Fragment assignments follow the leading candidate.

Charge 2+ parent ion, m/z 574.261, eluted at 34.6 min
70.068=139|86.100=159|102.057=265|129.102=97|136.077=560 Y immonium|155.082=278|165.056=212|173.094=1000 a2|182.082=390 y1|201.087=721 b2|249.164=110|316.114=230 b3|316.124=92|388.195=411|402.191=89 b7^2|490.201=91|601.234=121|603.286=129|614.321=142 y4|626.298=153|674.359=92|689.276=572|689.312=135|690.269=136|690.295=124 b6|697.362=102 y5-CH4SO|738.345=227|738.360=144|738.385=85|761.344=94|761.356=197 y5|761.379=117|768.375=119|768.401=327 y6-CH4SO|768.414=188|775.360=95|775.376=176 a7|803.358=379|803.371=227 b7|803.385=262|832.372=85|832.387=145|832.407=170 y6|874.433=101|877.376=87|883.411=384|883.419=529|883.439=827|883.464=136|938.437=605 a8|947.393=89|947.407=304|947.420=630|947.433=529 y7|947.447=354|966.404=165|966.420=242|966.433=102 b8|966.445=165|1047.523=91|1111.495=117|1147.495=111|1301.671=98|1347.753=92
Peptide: AEDAM(+15.99)RLYY
Probability correct: 99%
Lower-ranked matches: none found
Bond coverage: 7 of 8 | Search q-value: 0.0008 | From protein: DNA-directed RNA polymerase II subunit RPB9 (POLR2I, P36954) | Position in protein: 104-112 | Protein's organism: Homo sapiens | Observed mass: 1146.507 Da

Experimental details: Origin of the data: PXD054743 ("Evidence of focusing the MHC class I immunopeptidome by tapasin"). The sample originates from Homo sapiens. The samples were not digested with a protease. The data come from TripleTOF 5600.